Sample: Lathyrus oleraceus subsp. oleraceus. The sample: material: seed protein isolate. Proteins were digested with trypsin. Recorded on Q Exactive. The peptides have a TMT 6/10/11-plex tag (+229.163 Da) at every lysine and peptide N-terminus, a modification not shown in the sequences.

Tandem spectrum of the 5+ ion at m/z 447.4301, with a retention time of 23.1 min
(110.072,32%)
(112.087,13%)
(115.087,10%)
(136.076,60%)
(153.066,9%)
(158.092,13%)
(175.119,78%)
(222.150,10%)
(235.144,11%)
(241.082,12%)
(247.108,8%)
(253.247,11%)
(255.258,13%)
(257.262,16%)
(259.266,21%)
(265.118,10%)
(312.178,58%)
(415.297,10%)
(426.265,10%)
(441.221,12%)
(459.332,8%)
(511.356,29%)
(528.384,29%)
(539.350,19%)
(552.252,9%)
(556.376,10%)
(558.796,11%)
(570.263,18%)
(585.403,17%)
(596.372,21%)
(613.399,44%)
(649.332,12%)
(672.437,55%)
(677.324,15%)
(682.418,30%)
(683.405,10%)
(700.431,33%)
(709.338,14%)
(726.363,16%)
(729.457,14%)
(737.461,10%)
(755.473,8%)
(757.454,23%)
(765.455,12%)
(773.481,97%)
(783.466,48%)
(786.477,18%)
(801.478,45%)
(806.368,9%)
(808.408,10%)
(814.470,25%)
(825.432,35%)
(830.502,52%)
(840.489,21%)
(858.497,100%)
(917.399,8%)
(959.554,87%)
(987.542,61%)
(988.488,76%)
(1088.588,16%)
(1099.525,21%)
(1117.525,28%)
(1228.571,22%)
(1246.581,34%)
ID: RGIGSTGEEEYVREEHR (99%)
Mods: only the fixed ones
Molecular formula: C90[13C]4H150N29[15N]O33
Monoisotopic mass: 2232.1086 Da
Mass error: +2.5 ppm
Source protein: Dehydrin (KIW84_011009, A0A9D4YMF5)
Position in protein: 286-302
Organism: Pisum sativum
Measured neutral mass: 2232.114 Da
Fragment annotation: 110.072 (imm. H), 112.087 (imm. R-NH3), 136.076 (imm. Y), 158.092 (y1-NH3), 175.119 (y1), 222.150 (b2^2), 312.178 (y2), 415.297 (a2), 426.265 (b2-NH3), 441.221 (y3), 528.384 (a3), 539.350 (b3-NH3), 552.252 (y4-H2O), 556.376 (b3), 558.796 (b9^2), 570.263 (y4), 585.403 (a4), 596.372 (b4-NH3), 613.399 (b4), 672.437 (a5), 682.418 (b5-H2O), 683.405 (b5-NH3), 700.431 (b5), 709.338 (y5-NH3), 726.363 (y5), 773.481 (a6), 783.466 (b6-H2O), 801.478 (b6), 808.408 (y6-NH3), 825.432 (y6), 830.502 (a7), 840.489 (b7-H2O), 858.497 (b7), 959.554 (a8), 987.542 (b8), 988.488 (y7), 1099.525 (y8-H2O), 1228.571 (y9-H2O), 1246.581 (y9)